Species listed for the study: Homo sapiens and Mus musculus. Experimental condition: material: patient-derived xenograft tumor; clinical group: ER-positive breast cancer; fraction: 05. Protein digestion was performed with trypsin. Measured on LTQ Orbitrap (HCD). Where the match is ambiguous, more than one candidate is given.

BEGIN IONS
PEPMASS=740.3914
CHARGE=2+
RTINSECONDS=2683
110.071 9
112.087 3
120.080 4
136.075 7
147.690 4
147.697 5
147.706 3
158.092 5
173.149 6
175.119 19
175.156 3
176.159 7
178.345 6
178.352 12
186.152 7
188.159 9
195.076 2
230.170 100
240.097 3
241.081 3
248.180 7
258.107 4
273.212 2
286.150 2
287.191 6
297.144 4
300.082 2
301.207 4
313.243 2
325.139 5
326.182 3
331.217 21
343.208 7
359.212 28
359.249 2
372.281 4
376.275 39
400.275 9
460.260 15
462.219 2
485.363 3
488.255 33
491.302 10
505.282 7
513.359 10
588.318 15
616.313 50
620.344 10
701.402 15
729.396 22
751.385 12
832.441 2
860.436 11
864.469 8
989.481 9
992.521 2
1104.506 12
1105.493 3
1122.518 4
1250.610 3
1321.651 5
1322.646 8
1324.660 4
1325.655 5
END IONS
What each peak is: 376.275 -> y1 +K[TMT6plex] | 491.302 -> y2 +D | 620.344 -> y3 +E | 751.385 -> y4 +M | 864.469 -> y5 +L | 992.521 -> y6 +Q | 359.212 -> b1 +[TMT6plex]-E | 488.255 -> b2 +E | 616.313 -> b3 +Q | 729.396 -> b4 +L | 860.436 -> b5 +M | 989.481 -> b6 +E | 1104.506 -> b7 +D | 359.249 -> y1-NH3 | 331.217 -> a1 | 460.260 -> a2 | 588.318 -> a3 | 701.402 -> a4 | 832.441 -> a5 | 240.097 -> internal EQ-H2O | 258.107 -> internal EQ | 230.170 -> cleaved tag
Match: [TMT6plex]-EEQLMEDK[TMT6plex]
How sure: 99%
PTMs: a TMT 6/10/11-plex tag on the N-terminus and a TMT 6/10/11-plex tag on K8 | Chemical formula: C57[13C]8H108N12[15N]2O22S | Calculated monoisotopic mass: 1478.7692 Da | Precursor mass error: -0.7 ppm | Matched intensity: 65% | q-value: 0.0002 | Measured neutral mass: 1478.768 Da | Residues the ladder does not order: none